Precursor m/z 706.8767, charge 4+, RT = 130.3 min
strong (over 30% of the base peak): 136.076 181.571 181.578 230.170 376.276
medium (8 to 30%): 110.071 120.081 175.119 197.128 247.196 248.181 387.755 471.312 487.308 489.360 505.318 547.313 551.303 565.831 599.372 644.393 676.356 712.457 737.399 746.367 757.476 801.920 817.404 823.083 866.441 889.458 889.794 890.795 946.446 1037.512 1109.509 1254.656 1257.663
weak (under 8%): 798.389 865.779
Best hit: [TMT6plex]-LQQLFRDVEDEETW[Dioxidation]IREK[TMT6plex]
Posterior probability: 0.90
PTMs: a TMT 6/10/11-plex tag on the N-terminus, dioxidation on W14 and a TMT 6/10/11-plex tag on K18; Chemical formula: C119[13C]8H200N30[15N]2O40; Theoretical neutral mass: 2823.4809 Da; Cleavages seen: 11 of 17; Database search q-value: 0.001; Protein's organism: Mus musculus; Residues the ladder does not order: L1-Q2, F5-D7, E9-D10, T13-W14, I15-R16
Annotation: 120.081 is immonium F; 230.170 is cleaved tag; 376.276 is y_1+; 387.755 is y_4++; 471.312 is b_2+; 487.308 is y_2-H2O+; 505.318 is y_2+; 547.313 is y_6++; 565.831 is b_7++; 599.372 is b_3+; 644.393 is y_3-NH3+; 676.356 is y_8++; 712.457 is b_4+; 737.399 is b_10++; 757.476 is y_4-NH3+; 798.389 is y_10++; 801.920 is b_11++; 866.441 is b_12++

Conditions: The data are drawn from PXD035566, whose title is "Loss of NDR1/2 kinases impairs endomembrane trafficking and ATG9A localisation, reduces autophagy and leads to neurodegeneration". Source organism: Mus musculus. Sample details: strain: C57BL/6J background; material: hippocampus; time: postnatal day 20; extract: total proteome (phospho-enrichment flow-through), high-pH reversed-phase fraction; tmt mix: 5 control and 5 Ndr1/2 double knockout hippocampi; fraction: high-pH fraction 4. Proteolysis was carried out with trypsin. Instrument and fragmentation method: Orbitrap Eclipse, HCD.